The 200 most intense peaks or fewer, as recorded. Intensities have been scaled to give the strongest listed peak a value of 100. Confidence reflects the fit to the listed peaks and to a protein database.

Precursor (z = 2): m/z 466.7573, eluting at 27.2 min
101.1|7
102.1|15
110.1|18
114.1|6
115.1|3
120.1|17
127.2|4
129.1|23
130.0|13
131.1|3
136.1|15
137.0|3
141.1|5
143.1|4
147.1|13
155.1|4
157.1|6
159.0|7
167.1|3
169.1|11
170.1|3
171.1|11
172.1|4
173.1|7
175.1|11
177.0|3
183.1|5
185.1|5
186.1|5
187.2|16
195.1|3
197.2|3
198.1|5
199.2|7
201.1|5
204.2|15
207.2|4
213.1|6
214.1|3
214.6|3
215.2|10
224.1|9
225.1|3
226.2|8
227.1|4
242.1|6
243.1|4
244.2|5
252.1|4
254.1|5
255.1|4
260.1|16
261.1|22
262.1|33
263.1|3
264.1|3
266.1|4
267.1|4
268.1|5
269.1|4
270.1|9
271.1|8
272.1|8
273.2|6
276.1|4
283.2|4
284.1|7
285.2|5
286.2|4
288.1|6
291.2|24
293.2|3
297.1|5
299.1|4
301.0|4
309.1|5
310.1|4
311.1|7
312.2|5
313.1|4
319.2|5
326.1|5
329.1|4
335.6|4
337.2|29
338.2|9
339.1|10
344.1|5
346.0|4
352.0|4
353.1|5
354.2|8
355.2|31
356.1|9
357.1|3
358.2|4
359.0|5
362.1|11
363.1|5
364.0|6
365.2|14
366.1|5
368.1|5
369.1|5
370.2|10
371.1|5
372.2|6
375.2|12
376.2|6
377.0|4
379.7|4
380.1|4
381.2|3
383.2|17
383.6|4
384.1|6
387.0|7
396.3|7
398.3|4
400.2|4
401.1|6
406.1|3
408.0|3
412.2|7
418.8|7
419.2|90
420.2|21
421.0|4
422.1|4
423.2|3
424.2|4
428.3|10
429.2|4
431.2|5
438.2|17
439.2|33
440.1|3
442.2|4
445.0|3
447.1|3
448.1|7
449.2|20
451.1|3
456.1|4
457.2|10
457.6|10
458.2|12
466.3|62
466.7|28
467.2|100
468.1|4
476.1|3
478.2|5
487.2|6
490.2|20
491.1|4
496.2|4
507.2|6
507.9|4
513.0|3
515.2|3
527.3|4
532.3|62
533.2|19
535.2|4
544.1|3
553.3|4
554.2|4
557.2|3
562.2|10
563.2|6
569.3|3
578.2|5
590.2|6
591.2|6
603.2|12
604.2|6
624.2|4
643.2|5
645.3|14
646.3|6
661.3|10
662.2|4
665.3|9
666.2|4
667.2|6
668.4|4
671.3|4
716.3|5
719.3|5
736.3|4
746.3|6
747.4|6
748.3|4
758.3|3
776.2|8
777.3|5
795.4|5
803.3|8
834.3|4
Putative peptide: EGTLLGASGK
P(correct): 99%
Mods: none | Calculated monoisotopic mass: 931.4975 Da | Error: +2.8 ppm | Intensity explained: 22% | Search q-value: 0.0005 | Species: Homo sapiens | Order not fixed by the main ion series: none
Fragment matches: a1 102.1 | y1 147.1 | b2-H2O 169.1 | b2 187.2 | y2 204.2 | a3 260.1 | b3-H2O 270.1 | b3 288.1 | y3 291.2 | y4 362.1 | b4-H2O 383.2 | y5 419.2 | y5 isotope 420.2 | y6 532.3 | y6 isotope 533.2 | b6-H2O 553.3 | y7 645.3 | y7 isotope 646.3 | y9 803.3

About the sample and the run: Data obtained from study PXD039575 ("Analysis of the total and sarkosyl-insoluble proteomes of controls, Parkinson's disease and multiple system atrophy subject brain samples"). Sample organism: Homo sapiens. Experimental condition: material: post-mortem brain tissue. Cleaved with trypsin. These are HCD spectra acquired on Orbitrap Fusion Lumos. Expect fragment mass errors of up to 0.5 m/z.